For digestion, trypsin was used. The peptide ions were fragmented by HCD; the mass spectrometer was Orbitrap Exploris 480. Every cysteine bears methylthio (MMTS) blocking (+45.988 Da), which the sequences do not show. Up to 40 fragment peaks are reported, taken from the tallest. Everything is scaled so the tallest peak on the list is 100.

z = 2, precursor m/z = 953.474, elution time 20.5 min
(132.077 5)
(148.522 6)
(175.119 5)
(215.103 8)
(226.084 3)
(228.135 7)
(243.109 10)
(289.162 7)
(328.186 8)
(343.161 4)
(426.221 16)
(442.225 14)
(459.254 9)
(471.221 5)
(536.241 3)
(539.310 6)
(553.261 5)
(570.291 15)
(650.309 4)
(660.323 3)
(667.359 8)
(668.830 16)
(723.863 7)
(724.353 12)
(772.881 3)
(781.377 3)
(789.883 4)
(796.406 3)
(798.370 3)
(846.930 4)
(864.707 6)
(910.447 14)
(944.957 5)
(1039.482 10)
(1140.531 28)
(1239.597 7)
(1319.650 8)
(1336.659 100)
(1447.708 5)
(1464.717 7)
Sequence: VDLNQPVTENEQIHNR
Estimated probability: 99%
PTMs: none
Elemental formula: C79H128N26O29
Monoisotopic mass: 1904.9341 Da
Share of listed intensity explained: 89%
Bonds covered: 13 of 15
Precursor neutral mass: 1904.933 Da
Marked peaks:
(132.077 5) unassigned
(148.522 6) unassigned
(175.119 5) y1
(215.103 8) b2
(226.084 3) unassigned
(228.135 7) int(LN)
(243.109 10) int(NQ)
(289.162 7) y2
(328.186 8) b3
(343.161 4) int(DLN)
(426.221 16) y3
(442.225 14) b4
(459.254 9) unassigned
(471.221 5) int(DLNQ)
(536.241 3) unassigned
(539.310 6) y4
(553.261 5) b5-NH3
(570.291 15) b5
(650.309 4) b6-NH3
(660.323 3) y11-NH3++
(667.359 8) y5
(668.830 16) y11++
(723.863 7) y12-H2O++
(724.353 12) y12-NH3++
(772.881 3) unassigned
(781.377 3) y13-NH3++
(789.883 4) y13++
(796.406 3) y6
(798.370 3) unassigned
(846.930 4) unassigned
(864.707 6) unassigned
(910.447 14) y7
(944.957 5) p-NH3++
(1039.482 10) y8
(1140.531 28) y9
(1239.597 7) b11
(1319.650 8) y11-NH3
(1336.659 100) y11
(1447.708 5) y12-NH3
(1464.717 7) y12